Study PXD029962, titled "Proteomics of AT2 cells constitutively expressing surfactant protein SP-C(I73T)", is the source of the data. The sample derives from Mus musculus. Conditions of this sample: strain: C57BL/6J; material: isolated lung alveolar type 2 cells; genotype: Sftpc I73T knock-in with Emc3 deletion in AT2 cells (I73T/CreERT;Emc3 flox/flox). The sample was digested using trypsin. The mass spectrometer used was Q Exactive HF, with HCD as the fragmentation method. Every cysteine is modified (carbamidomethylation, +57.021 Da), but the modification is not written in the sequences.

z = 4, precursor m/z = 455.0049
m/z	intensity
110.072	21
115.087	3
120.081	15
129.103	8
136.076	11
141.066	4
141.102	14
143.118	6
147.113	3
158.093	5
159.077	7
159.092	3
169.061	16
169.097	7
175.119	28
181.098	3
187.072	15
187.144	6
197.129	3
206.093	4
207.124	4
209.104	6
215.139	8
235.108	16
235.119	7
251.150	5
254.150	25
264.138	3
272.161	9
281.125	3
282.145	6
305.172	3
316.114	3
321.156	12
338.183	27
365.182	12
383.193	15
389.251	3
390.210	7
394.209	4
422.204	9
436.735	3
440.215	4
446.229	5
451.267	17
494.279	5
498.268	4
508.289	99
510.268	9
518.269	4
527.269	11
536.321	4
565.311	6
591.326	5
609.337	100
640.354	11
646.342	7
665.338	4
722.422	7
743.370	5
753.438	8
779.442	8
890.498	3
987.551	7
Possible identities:
1. PAPTAHAALPHLLHASGR: 0.99
Modifications: none
Elemental formula: C81H129N27O21
Calculated monoisotopic mass: 1815.9856 Da
Precursor error: +2.7 ppm
Explained intensity: 18%
Bond coverage: 8 of 17
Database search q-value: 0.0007
Protein match: Fatty acid synthase (Fasn, P19096)
Location: 412-429
Protein's organism: Mus musculus
Precursor neutral mass: 1815.990 Da
Specificity: one end was not made by the enzyme
Ions assigned:
- y1, 175.12
- immonium H, 110.07
- a2, 141.10
- y5, 527.27
- y6, 640.35
- y7, 753.44
- y9, 987.55
- b2, 169.10
- y4, 390.21
- y1-NH3, 158.09
- y9(2+), 494.28
- y5(2+), 264.14
- y8, 890.50